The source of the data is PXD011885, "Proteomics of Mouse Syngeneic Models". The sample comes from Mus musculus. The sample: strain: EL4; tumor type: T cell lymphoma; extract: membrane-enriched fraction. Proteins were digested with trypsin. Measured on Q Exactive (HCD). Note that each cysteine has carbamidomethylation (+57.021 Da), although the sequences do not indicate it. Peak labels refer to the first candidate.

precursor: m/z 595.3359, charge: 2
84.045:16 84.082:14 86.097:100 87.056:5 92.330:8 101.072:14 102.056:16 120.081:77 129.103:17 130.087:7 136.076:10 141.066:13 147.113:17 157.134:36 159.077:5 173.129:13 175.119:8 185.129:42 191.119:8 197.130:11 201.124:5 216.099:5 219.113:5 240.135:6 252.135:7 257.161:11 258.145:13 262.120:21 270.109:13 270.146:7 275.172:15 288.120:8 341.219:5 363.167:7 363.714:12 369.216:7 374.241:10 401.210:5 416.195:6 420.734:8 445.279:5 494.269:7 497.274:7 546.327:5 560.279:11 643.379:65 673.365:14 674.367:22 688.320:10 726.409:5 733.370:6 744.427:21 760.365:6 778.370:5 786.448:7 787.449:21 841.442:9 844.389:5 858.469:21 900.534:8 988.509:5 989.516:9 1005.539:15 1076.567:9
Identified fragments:
m/z 147.113: y1 +K
m/z 275.172: y2 +Q
m/z 374.241: y3 +V
m/z 445.279: y4 +A
m/z 546.327: y5 +T
m/z 643.379: y6 +P
m/z 744.427: y7 +T
m/z 858.469: y8 +N
m/z 1005.539: y9 +F
m/z 1076.567: y10 +A
m/z 185.129: b2 +IA
m/z 129.103: y1-H2O
m/z 130.087: y1-NH3
m/z 257.161: y2-H2O
m/z 258.145: y2-NH3
m/z 726.409: y7-H2O
m/z 363.714: y7-H2O²⁺
m/z 841.442: y8-NH3
m/z 420.734: y8-H2O²⁺
m/z 988.509: y9-NH3
m/z 494.269: y9-H2O²⁺
m/z 157.134: a2
m/z 191.119: internal-AF-CO
m/z 216.099: internal-NT
m/z 219.113: internal-AF
m/z 252.135: internal-PTA-H2O
m/z 262.120: internal-FN
m/z 270.146: internal-PTA
m/z 363.167: internal-FNT
m/z 369.216: internal-PTAV
m/z 497.274: internal-PTAVQ
m/z 84.045: Imm-Q-NH3
m/z 84.082: Imm-K-NH3
m/z 86.097: Imm-L/I
m/z 87.056: Imm-N
m/z 101.072: Imm-Q
m/z 120.081: Imm-F
Top candidate: IAFNTPTAVQK (99%)
PTMs: none
Monoisotopic mass: 1188.6503 Da
Error: +5.9 ppm
Bond coverage: 10 of 10
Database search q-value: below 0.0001
Organism: Mus musculus
Neutral mass: 1188.657 Da
Looks chimeric with: GTELLLQQER, 2+, precursor 593.83. Ions: b2 159.077, y1 175.119, b3 288.120, y4 560.279, y5 673.365, y6 786.448